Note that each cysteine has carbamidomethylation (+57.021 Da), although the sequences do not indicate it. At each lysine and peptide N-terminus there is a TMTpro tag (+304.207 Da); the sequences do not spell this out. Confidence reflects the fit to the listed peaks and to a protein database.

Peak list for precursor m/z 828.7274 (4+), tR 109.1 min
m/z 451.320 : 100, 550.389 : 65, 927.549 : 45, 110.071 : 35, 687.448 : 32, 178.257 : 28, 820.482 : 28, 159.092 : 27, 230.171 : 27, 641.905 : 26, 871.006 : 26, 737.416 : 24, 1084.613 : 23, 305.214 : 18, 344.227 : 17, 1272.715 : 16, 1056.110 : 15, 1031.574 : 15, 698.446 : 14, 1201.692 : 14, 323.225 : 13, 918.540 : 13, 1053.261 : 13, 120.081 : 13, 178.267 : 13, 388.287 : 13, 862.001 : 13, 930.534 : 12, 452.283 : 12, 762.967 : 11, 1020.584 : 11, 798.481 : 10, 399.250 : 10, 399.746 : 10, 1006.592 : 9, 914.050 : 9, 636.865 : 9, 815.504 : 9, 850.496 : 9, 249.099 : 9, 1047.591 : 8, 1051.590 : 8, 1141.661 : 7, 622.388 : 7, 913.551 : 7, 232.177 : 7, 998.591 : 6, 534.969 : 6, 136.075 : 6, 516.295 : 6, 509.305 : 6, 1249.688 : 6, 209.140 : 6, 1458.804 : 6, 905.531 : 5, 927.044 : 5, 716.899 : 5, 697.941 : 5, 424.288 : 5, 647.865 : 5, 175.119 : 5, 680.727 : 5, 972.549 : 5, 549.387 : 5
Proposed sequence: FGLDLKLEDTLWAGLTDQHVK
Estimated confidence: 99%
Modifications: only the fixed ones
Calculated monoisotopic mass: 3310.8747 Da
Bond coverage: 20 of 20
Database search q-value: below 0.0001
From protein: 3-ketoacyl-CoA thiolase, mitochondrial (Acaa2, Q8BWT1)
Residues: 138-158
Order taken from the database: none
Peak labels: 110.071 [immonium H], 120.081 [immonium F], 159.092 [immonium W], 305.214 [whole tag], 344.227 [y3²⁺], 399.746 [y4-NH3²⁺], 424.288 [a1], 451.320 [y1], 452.283 [b1], 509.305 [b2], 516.295 [y6²⁺], 550.389 [y2], 622.388 [b3], 636.865 [y9²⁺], 641.905 [b6²⁺], 687.448 [y3], 698.446 [b7²⁺], 737.416 [b4], 762.967 [b8²⁺], 798.481 [y4-NH3], 815.504 [y4], 820.482 [b9²⁺], 850.496 [b5], 862.001 [b10-H2O²⁺], 871.006 [b10²⁺], 918.540 [b11-H2O²⁺], 927.549 [b11²⁺], 930.534 [y5], 1020.584 [b12²⁺], 1031.574 [y6], 1047.591 [b13-NH3²⁺], 1056.110 [b13²⁺], 1084.613 [b14²⁺], 1201.692 [y8], 1272.715 [y9], 1458.804 [y10]

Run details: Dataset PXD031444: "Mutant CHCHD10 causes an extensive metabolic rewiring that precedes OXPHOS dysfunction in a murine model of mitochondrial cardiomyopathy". The sample material stems from Mus musculus. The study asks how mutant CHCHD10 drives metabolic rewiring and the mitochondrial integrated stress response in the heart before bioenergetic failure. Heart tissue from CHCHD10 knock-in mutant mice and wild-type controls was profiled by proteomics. Sample details: material: heart. Protease: trypsin. For these measurements the instrument was Orbitrap Fusion Lumos and fragmentation was done by HCD.